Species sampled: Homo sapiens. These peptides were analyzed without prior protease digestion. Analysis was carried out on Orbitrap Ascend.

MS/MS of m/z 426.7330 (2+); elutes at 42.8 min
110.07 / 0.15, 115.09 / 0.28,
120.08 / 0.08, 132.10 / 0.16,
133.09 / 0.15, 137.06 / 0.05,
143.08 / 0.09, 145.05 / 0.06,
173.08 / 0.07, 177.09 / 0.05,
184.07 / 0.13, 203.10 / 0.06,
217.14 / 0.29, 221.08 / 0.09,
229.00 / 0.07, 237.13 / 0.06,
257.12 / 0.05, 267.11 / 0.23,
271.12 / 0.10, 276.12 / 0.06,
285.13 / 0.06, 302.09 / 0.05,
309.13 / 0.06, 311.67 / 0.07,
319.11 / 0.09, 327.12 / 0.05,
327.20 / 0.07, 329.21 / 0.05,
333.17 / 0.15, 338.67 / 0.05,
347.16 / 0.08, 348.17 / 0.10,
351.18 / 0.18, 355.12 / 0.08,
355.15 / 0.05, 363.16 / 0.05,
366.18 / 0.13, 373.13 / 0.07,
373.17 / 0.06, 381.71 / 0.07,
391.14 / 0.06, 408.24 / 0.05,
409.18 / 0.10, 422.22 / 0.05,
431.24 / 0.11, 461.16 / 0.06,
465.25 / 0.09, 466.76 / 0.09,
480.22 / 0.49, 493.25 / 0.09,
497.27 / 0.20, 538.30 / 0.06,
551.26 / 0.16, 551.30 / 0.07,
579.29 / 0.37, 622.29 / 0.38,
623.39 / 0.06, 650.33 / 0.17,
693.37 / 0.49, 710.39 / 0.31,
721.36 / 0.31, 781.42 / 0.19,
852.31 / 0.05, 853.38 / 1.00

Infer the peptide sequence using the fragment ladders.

The neutral mass of the precursor (m/z 426.7330, 2+) is 851.451 Da.

The y series is read from the C-terminus and starts from water plus a proton (19.018):
y1 132.10: +113.08 = L/I
y 497.27: +365.17 = an unassigned stretch
y 710.39: +213.12 = maybe G + R, or N + V; order not shown
y 781.42: +71.03 = A
Last y -> MH+ (whole peptide): 71.04 = A

b ladder, read from the N-terminal end, beginning with a proton (1.007):
b2 143.08: +142.07 = maybe A + A
b3 257.12: +114.04 = N
b5 493.25: +236.13 = maybe H + V; order not shown
b6 622.29: +129.04 = E
b7 721.36: +99.07 = V
Interval from the last b ion to the full peptide (MH+ less H2O): 113.09 = L/I

Between the cleavages of b 257.12 and y 497.27, by the precursor mass: 99.08 = V
Between the cleavages of b 493.25 and y 497.27, by the precursor mass: 137.05 = H

The matched peptide is AANVHEVL, calculated mass 851.450 Da. The mass differences alone cannot distinguish L from I.

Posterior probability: 0.99
Assignments:
  110.07 immonium H
  115.09 a2
  132.10 y1
  143.08 b2
  257.12 b3
  348.17 internal VHE-H2O
  351.18 internal NVH
  366.18 internal VHE
  422.22 internal ANVH
  480.22 internal NVHE
  493.25 b5
  497.27 y4
  622.29 b6
  693.37 y6-NH3
  710.39 y6
  721.36 b7
  781.42 y7